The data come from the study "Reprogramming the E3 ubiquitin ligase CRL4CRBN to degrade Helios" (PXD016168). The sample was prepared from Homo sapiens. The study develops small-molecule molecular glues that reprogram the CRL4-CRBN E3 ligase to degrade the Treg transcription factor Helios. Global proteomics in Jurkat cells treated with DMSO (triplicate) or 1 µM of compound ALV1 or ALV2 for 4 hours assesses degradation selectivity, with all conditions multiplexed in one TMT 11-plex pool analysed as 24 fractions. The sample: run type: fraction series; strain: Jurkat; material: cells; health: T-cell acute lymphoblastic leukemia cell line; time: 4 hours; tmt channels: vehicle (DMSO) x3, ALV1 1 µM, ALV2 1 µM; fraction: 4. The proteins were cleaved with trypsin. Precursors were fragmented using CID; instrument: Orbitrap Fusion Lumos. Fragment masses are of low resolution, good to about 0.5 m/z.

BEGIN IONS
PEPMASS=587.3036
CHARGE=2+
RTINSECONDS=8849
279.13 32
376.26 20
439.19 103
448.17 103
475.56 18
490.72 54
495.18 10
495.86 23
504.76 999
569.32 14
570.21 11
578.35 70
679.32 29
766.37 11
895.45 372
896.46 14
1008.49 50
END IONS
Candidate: (tmt)-NSTFSEIF
ID confidence: 99%
Modifications: a TMT 6/10/11-plex tag on the N-terminus
Elemental formula: C51[13C]4H81N10[15N]O17
Error: +0.9 ppm
Explained intensity: 30%
Cleavages seen: 4 of 7
Neutral mass: 1172.593 Da
Order not fixed by the main ion series: N1-F4
Peak assignments:
m/z 279.13: y2
m/z 495.18: y4
m/z 578.35: prec-H2O 2+
m/z 679.32: b4
m/z 766.37: b5
m/z 895.45: b6
m/z 896.46: b6 iso1
m/z 1008.49: b7